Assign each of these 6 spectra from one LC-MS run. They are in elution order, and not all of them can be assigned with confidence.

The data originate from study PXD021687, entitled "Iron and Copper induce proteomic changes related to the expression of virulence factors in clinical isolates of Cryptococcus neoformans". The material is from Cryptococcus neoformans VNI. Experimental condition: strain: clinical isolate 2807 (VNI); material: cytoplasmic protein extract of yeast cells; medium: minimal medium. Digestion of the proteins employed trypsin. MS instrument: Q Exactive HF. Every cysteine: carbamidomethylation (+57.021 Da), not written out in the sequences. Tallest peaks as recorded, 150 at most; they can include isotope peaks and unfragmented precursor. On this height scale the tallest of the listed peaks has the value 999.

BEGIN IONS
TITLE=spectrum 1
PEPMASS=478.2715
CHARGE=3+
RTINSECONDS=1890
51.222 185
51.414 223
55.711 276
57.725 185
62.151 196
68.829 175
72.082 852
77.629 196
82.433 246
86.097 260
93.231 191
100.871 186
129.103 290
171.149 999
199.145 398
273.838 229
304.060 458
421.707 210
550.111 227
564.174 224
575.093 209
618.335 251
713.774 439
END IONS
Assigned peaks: none made
Candidate sequences: no peptide assigned
Observed mass: 1431.793 Da

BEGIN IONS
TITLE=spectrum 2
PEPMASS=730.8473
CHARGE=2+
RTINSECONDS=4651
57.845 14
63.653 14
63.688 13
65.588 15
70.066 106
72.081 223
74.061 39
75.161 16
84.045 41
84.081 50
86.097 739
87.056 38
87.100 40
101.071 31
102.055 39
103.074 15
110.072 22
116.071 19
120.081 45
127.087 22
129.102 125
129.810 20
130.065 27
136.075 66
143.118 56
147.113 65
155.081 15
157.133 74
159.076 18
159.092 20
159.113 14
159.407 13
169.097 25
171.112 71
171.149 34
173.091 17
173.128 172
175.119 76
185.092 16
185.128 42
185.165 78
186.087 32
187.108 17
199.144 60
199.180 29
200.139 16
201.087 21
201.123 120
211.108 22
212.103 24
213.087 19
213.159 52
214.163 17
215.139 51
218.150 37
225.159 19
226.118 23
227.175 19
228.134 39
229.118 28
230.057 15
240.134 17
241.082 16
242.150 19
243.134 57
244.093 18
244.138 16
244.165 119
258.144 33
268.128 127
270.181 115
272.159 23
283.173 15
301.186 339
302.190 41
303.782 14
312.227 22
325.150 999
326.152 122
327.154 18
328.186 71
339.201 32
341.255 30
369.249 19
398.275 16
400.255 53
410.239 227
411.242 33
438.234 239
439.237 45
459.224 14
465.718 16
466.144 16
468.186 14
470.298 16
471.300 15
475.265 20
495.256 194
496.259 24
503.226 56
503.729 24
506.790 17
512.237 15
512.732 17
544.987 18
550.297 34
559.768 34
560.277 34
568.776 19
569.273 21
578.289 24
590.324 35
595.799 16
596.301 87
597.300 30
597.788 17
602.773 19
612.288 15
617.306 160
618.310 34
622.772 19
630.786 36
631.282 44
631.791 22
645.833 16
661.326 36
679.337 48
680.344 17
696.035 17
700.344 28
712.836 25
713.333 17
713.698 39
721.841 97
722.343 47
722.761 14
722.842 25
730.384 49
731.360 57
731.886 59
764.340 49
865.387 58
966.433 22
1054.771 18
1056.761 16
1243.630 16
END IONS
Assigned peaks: 72.08: imm(V), 173.13: a2, 129.10: y1-H2O, 201.12: b2, 70.07: imm(P), 721.84: precursor-H2O^2, 147.11: y1, 84.08: imm(K-NH3), 722.34: precursor-H2O^2 isotope, 631.28: y11^2 isotope, 84.05: imm(E-H2O), 74.06: a1, 102.06: imm(E), 87.06: imm(N), 218.15: y2, 630.79: y11^2, 258.14: b3, 722.84: precursor-H2O^2 2nd isotope, 272.16: y3-NH3, 475.27: y4, 159.09: imm(W), 240.13: b3-H2O, 200.14: y2-H2O
Candidate sequences:
1. TVGPNSDEWWAAK [30%]
Observed mass: 1459.680 Da

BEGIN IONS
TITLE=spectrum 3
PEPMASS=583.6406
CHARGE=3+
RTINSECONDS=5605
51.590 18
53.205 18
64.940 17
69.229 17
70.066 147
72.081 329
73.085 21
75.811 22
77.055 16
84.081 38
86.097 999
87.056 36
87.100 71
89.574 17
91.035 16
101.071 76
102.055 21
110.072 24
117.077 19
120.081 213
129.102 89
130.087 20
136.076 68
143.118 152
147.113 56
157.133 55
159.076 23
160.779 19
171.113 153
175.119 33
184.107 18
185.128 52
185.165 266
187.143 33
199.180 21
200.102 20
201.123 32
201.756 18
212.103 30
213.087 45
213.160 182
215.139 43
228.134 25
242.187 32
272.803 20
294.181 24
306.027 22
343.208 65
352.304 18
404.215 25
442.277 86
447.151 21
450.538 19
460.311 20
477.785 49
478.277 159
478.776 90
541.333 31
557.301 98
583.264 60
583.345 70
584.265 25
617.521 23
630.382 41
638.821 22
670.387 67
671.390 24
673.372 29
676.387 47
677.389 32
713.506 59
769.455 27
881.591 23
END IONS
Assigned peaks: none made
Candidate sequences: unidentified
Observed mass: 1747.900 Da

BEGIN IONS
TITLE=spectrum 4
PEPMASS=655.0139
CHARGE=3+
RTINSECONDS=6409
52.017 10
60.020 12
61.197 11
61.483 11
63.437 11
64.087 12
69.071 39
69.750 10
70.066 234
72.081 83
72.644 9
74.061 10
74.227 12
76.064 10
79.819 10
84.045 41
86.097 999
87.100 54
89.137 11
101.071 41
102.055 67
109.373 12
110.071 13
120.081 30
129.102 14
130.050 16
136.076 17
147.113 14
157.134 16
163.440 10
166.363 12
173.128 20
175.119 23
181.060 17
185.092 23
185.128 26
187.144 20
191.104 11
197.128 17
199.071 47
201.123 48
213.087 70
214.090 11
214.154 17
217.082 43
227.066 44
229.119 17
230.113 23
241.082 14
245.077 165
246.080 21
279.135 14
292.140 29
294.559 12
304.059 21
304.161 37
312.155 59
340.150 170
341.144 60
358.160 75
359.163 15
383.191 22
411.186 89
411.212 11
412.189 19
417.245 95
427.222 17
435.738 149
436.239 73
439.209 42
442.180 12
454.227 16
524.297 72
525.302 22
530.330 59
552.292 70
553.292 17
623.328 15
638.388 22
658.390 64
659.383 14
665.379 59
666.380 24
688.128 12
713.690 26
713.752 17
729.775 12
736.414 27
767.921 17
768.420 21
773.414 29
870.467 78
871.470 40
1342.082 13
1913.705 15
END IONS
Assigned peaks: none made
Candidate sequences: unidentified
Observed mass: 1962.020 Da

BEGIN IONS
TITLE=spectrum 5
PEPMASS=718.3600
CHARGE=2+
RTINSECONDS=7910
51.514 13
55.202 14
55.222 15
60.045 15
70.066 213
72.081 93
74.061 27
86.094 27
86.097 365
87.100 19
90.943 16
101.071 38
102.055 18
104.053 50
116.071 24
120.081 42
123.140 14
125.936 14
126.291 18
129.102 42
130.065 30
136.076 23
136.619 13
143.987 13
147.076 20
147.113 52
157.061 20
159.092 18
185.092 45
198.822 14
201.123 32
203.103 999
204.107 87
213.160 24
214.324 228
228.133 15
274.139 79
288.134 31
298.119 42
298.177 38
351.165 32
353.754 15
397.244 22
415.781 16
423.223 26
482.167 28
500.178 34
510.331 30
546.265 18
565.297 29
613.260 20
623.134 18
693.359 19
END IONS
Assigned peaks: none made
Candidate sequences: unassigned
Observed mass: 1434.705 Da

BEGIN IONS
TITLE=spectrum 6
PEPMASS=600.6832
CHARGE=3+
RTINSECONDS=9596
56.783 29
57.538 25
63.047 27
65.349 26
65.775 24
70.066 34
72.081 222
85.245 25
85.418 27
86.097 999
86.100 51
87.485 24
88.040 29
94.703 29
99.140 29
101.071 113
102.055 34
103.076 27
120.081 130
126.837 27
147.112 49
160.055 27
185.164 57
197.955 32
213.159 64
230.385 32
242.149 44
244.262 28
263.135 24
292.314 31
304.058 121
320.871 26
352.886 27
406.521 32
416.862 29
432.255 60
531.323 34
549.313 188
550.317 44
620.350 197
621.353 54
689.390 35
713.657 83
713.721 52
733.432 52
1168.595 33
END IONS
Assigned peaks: 86.10: imm(L/I), 72.08: imm(V), 620.35: y6, 549.31: y5, 120.08: imm(F), 101.07: imm(Q), 213.16: b2, 185.16: a2, 621.35: y6 isotope, 733.43: y7, 550.32: y5 isotope, 242.15: int. LQ, 102.06: imm(E)
Candidate sequences:
1. VLNKEEILQIAGAFVR [70%]
Observed mass: 1799.028 Da